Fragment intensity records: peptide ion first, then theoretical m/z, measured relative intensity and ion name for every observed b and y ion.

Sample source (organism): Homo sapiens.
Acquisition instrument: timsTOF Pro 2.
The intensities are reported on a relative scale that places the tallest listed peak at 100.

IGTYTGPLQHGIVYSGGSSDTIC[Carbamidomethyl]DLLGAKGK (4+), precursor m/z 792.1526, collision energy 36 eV
794.412 = 100.0 <b15++>
460.288 = 94.1 <y5+>
938.465 = 87.6 <b19++>
789.893 = 85.1 <y16++>
914.941 = 81.2 <y18++>
588.326 = 66.2 <y11++>
964.475 = 64.3 <y19++>
833.409 = 63.6 <y17++>
1118.057 = 62.4 <y22++>
1240.574 = 53.9 <b24++>
1377.704 = 52.6 <y13+>
686.456 = 49.3 <y7+>
1068.547 = 48.7 <b10+>
801.483 = 42.8 <y8+>
1366.190 = 41.6 <y27++>
573.372 = 39.0 <y6+>
961.514 = 38.3 <y9+>
1337.721 = 33.8 <b13+>
1074.598 = 32.5 <y10+>
593.293 = 31.2 <b6+>
1297.116 = 5.8 <b25++>

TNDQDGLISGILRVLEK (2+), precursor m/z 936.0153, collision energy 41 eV
1014.631 = 100.0 <y9+>
574.210 = 95.0 <b5+>
644.409 = 80.0 <y5+>
459.183 = 78.3 <b4+>
927.599 = 72.5 <y8+>
757.493 = 68.3 <y6+>
276.155 = 64.2 <y2+>
1383.723 = 45.8 <b13+>
1127.715 = 44.2 <y10+>
1297.820 = 44.2 <y12+>
744.316 = 36.7 <b7+>
1595.875 = 7.5 <b15+>

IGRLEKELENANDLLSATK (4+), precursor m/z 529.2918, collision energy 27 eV
519.314 = 100.0 <y5+>
591.828 = 66.9 <b10++>
440.298 = 59.4 <b4+>
684.367 = 55.0 <b12++>
406.230 = 44.2 <y4+>
627.346 = 44.2 <b11++>
741.881 = 40.6 <b13++>
747.425 = 39.0 <y7+>
470.285 = 37.5 <b8++>
798.423 = 36.3 <b14++>
632.398 = 25.9 <y6+>
861.468 = 25.9 <y8+>
697.436 = 25.5 <b6+>
569.341 = 23.9 <b5+>
319.198 = 19.9 <y3+>
939.562 = 19.5 <b8+>

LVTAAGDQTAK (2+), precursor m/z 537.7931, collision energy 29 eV
690.342 = 100.0 <y7+>
862.427 = 86.2 <y9+>
619.305 = 84.8 <y6+>
761.379 = 74.6 <y8+>
513.303 = 68.8 <b6+>
314.207 = 47.3 <b3+>
961.495 = 43.3 <y10+>
385.245 = 39.7 <b4+>
447.256 = 35.7 <y4+>
456.282 = 32.2 <b5+>
857.436 = 4.0 <b9+>

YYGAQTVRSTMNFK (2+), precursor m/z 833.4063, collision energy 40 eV
294.181 = 100.0 <y2+>
408.224 = 94.5 <y3+>
539.265 = 84.5 <y4+>
384.155 = 78.2 <b3+>
1083.562 = 78.2 <y9+>
1127.548 = 70.9 <b10+>
1211.620 = 52.7 <y10+>
455.193 = 51.8 <b4+>
883.445 = 51.8 <y7+>
939.468 = 40.9 <b8+>
1339.679 = 40.0 <y12+>
727.344 = 35.4 <y6+>
982.514 = 33.6 <y8+>
1372.631 = 23.6 <b12+>
583.251 = 21.8 <b5+>

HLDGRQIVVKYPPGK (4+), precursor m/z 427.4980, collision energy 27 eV
398.240 = 100.0 <y4+>
410.725 = 68.6 <b7++>
655.372 = 59.8 <b11++>
785.459 = 46.1 <y14++>
579.300 = 44.6 <b5+>
290.154 = 43.1 <b5++>
251.150 = 42.7 <b2+>
561.303 = 42.2 <y5+>
689.398 = 39.2 <y6+>
460.259 = 36.8 <b8++>
919.511 = 34.3 <b8+>
509.793 = 30.9 <b9++>
1018.579 = 28.4 <b9+>

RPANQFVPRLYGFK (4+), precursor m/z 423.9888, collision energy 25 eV
392.229 = 100.0 <y6++>
325.198 = 96.9 <b3+>
490.290 = 80.3 <y8++>
880.504 = 79.8 <y7+>
533.799 = 64.3 <b9++>
567.300 = 63.7 <b5+>
563.824 = 63.2 <y9++>
440.756 = 58.5 <y7++>
627.853 = 57.0 <y10++>
514.266 = 53.9 <y4+>
627.350 = 47.7 <y5+>
254.161 = 44.6 <b2+>
783.451 = 44.6 <y6+>
439.241 = 39.4 <b4+>
1126.641 = 39.4 <y9+>
714.368 = 33.2 <b6+>
979.572 = 28.5 <y8+>

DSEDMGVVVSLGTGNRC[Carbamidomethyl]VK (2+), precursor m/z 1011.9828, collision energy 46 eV
1004.531 = 100.0 <y9+>
833.335 = 69.5 <b8+>
1445.789 = 67.2 <y14+>
1091.563 = 54.2 <y10+>
932.403 = 51.1 <b9+>
734.266 = 50.4 <b7+>
834.425 = 50.4 <y7+>
891.447 = 48.1 <y8+>
447.136 = 30.5 <b4+>
1289.699 = 16.8 <y12+>